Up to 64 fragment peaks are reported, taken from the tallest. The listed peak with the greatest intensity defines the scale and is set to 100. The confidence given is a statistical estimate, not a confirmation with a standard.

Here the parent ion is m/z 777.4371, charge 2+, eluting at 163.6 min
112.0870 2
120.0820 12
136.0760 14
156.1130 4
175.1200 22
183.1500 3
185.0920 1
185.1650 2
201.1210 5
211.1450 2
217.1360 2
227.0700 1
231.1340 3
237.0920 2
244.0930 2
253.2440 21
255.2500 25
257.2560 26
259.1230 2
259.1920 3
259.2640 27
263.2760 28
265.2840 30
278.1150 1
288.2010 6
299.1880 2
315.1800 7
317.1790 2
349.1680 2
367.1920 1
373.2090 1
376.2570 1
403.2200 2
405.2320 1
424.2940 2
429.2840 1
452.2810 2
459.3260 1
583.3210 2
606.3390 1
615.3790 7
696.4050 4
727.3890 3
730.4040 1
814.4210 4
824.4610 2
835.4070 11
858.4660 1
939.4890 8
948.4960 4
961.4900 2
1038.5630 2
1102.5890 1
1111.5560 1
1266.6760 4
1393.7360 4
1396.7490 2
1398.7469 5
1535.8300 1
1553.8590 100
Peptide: (+304.21)-FMLQDVLDLR (0.75); (+304.21)-FMLQDVIDLR (0.25)
Leucine and isoleucine cannot be told apart here.
Measured neutral mass: 1552.860 Da
Ion assignments for the first candidate:
| m/z | ion |
|---|---|
| 175.1200 | y1 |
| 288.2010 | y2 |
| 615.3790 | y5 |
| 730.4040 | y6 |
| 858.4660 | y7 |
| 1102.5890 | y9 |
| 452.2810 | b1 |
| 583.3210 | b2 |
| 696.4050 | b3 |
| 824.4610 | b4 |
| 939.4890 | b5 |
| 1038.5630 | b6 |
| 1266.6760 | b8 |
| 299.1880 | y5-H2O(2+) |
| 1553.8590 | parent |
| 112.0870 | imm(R-NH3) |
| 120.0820 | imm(F) |
Probably co-isolated: (+304.21)-ATENDIYNFFSPLNPMR, 3+, precursor 778.39. Ions: b3 606.3390, y6 727.3890, y7 814.4210, b5 835.4070, b6 948.4960, y8 961.4900, b7 1111.5560

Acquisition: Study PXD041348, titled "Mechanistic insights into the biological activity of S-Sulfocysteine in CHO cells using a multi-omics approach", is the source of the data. This sample is of Cricetulus griseus origin. Conditions of this sample: run type: fraction series; strain: CHO-K1 GS; material: cells; extract: tryptic peptides, high pH reversed-phase fraction; fraction: fraction 4. Digestion of the proteins employed trypsin. Acquired on timsTOF Pro.